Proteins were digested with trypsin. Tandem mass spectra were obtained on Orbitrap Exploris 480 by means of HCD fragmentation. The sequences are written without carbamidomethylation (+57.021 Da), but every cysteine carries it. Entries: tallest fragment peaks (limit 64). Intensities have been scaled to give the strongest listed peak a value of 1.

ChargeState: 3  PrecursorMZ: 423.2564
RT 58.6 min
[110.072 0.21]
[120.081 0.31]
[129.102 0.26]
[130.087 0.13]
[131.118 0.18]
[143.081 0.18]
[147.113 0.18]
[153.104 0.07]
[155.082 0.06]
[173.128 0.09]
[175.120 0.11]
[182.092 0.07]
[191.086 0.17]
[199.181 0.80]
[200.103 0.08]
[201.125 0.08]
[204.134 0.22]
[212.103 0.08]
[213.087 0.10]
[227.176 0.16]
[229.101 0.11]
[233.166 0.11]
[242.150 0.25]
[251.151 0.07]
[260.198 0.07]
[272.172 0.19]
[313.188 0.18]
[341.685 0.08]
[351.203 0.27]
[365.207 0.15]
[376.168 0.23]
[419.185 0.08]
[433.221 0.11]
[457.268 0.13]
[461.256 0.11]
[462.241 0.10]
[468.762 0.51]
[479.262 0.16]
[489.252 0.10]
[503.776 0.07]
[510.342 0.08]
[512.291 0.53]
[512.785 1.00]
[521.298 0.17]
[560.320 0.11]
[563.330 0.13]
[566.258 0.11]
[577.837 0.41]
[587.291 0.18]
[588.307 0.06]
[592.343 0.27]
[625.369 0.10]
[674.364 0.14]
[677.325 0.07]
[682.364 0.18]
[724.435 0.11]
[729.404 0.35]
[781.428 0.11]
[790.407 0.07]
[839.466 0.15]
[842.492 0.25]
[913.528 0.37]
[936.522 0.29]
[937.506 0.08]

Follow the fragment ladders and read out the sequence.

With a charge of 3+, the precursor at m/z 423.2564 amounts to 1266.747 Da as a neutral molecule.

y-ion series, C-terminus onward, starting at 19.018 (water plus a proton):
y1 147.113: +128.095 = K
y2 204.134: +57.021 = G
y3 351.203: +147.069 = F
y4 479.262: +128.059 = Q
y5 592.343: +113.081 = L/I
y6 729.404: +137.061 = H
y7 842.492: +113.088 = L/I
y8 913.528: +71.036 = A
From the last y ion up to MH+: 354.23 = residues not identified by this step

Result: {354.23}ALHLQFGK, incomplete where a mass is shown. Mass does not tell L from I, so L stands for either.

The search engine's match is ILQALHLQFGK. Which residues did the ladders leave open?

354.23 Da is ILQ, whose residues add up to 354.227.
The peptide's calculated mass is 1266.745 Da.

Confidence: 0.99
Fragment annotation:
147.113	y1+
204.134	y2+
351.203	y3+
479.262	y4+
592.343	y5+
729.404	y6+
365.207	y6++
842.492	y7+
913.528	y8+
457.268	y8++
521.298	y9++
577.837	y10++
227.176	b2+
129.102	y1-H2O+
130.087	y1-NH3+
462.241	y4-NH3+
512.785	y9-NH3++
199.181	a2+
200.103	internal QA
242.150	internal LQ
251.151	internal LH
313.188	internal LQA
110.072	imm. H
120.081	imm. F
Likely also present: ISMPDVDLHIK, charge 3, m/z 423.23; its peaks: b2+ 201.125, y2+ 260.198, y4+ 510.342, y5+ 625.369, y6+ 724.435, y7+ 839.466, y8+ 936.522